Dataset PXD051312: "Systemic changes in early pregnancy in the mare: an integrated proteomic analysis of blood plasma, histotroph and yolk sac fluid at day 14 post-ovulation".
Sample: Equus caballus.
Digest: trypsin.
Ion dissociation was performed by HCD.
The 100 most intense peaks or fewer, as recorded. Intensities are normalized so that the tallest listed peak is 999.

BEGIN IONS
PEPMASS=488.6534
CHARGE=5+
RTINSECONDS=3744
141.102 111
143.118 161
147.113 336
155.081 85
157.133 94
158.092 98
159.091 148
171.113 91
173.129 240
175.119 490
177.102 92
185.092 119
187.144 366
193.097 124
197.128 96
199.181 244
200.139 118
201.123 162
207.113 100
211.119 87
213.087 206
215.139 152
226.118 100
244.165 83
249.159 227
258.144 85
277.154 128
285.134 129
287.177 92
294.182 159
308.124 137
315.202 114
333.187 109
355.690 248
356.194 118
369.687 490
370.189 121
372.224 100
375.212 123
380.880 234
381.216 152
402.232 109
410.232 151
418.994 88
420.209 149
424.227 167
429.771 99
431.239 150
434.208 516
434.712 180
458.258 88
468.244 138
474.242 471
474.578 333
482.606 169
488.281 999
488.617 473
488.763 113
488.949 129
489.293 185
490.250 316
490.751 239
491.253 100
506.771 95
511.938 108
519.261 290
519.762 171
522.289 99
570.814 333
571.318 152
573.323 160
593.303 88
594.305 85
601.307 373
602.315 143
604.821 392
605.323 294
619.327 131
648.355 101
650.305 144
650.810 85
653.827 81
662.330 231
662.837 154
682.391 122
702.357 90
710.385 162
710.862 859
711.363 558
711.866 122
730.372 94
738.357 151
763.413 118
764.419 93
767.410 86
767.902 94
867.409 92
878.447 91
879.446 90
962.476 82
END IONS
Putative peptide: ARFPEHELGFDPQRQTVHFK (99%)
Molecular formula: C111H163N33O30; Calculated monoisotopic mass: 2438.2244 Da; Mass error: +2.6 ppm; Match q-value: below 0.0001; Protein match: Hypoxia up-regulated protein 1 (HYOU1, A0A9L0R567); Protein positions: 127-146; Taxon: Equus caballus; Neutral mass: 2438.231 Da
Annotated peaks:
434.208	b7 2+
369.687	b6 2+
601.307	b5
147.113	y1
570.814	y9 2+
519.261	b9 2+
380.880	y9 3+
434.712	b7 2+ 13C
519.762	b9 2+ 13C
294.182	y2
381.216	y9 3+ 13C
571.318	y9 2+ 13C
738.357	b6
431.239	y3
650.305	b11 2+
602.315	b5 13C
468.244	y11 3+
619.327	y10-H2O 2+
277.154	y2-NH3
375.212	b3
370.189	b6 2+ 13C
522.289	y8 2+
730.372	y12 2+
867.409	b7
458.258	y7 2+
211.119	b2-NH3
650.810	b11 2+ 13C
962.476	b8-H2O